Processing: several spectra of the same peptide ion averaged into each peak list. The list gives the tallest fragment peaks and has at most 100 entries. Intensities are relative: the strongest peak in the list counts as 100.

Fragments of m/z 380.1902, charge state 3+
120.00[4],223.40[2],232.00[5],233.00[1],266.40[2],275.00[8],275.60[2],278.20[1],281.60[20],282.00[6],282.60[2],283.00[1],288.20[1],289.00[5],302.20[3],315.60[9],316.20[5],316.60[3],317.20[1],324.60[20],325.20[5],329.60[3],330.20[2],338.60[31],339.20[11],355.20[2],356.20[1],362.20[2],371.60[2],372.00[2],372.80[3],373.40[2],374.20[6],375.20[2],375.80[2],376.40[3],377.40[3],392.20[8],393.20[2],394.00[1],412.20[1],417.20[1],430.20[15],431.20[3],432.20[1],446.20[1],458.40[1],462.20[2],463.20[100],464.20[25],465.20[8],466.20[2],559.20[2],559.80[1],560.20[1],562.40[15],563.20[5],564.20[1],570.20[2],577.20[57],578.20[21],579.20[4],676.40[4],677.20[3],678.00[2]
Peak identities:
mz,ion
120.00,imm. F
281.60,y5 2+
338.60,b6 2+
355.20,y6 2+
392.20,y3
393.20,y3 isotope
430.20,b4
463.20,y4
464.20,y4 isotope
562.40,y5
577.20,b5
578.20,b5 isotope
676.40,b6
First choice: KGEDFVANMK, probability 99%
Monoisotopic mass: 1137.5488 Da
Explained intensity: 64%
Bond coverage: 4 of 9
Order not fixed by the main ion series: K1-D4, N8-K10

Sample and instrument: Material from Danio rerio was analysed. Fragmentation: CID. Fragment m/z values are accurate only to about 0.5.